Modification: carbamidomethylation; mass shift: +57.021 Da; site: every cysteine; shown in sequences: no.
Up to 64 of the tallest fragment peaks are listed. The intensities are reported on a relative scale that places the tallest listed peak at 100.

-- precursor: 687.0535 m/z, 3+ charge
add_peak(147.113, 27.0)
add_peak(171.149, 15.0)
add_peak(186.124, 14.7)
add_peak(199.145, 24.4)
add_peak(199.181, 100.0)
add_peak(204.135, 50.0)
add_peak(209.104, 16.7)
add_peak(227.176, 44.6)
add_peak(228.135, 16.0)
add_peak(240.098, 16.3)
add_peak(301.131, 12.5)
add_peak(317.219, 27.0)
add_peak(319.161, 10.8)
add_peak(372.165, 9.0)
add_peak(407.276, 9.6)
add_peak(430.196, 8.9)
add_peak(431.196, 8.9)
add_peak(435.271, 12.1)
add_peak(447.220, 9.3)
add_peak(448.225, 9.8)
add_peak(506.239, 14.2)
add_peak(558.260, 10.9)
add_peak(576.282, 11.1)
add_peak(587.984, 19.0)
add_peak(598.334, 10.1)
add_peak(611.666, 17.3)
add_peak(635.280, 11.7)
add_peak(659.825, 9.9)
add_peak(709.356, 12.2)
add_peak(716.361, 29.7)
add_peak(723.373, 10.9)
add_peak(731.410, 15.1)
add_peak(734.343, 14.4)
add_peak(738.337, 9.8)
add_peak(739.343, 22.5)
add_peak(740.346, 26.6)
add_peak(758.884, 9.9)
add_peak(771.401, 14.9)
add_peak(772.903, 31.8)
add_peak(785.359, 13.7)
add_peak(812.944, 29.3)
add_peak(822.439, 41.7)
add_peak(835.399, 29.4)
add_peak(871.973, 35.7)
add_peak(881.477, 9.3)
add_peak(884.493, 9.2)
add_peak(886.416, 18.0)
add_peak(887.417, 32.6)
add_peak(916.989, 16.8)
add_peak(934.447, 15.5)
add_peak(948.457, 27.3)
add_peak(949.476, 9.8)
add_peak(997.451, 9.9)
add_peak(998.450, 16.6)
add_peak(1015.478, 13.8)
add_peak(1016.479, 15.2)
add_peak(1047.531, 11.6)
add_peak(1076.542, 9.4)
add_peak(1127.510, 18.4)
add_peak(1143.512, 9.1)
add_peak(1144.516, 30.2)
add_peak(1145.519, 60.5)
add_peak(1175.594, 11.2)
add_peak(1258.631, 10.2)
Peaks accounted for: {"y1+": 147.11, "y2+": 204.14, "y3+": 317.22, "y13++": 731.41, "y14++": 812.94, "y15++": 881.48, "y15+++": 587.98, "y16++": 916.99, "y16+++": 611.67, "b2+": 227.18, "b4+": 435.27, "b5+": 598.33, "b12++": 716.36, "b13++": 772.90, "b14++": 822.44, "b15++": 871.97, "y2-H2O+": 186.12, "a2+": 199.18, "a4+": 407.28, "int. AHY": 372.17}
ID: LLAHYHDNVRPDIVVLGK
Estimated confidence: 99%
Molecular formula: C94H151N27O25; Monoisotopic mass: 2058.1374 Da; Precursor mass error: +0.6 ppm; Bond coverage: 10 of 17; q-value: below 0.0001; Measured neutral mass: 2058.139 Da; Stretches of unproven order: H6-D12
Looks chimeric with: VVVQLTVEPM(ox)SR [z=2] - b2+ 199.15, y4+ 506.24, y5+ 635.28, y7+ 835.40, y9+ 1076.54

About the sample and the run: Cleaved with trypsin. Precursors were fragmented using HCD.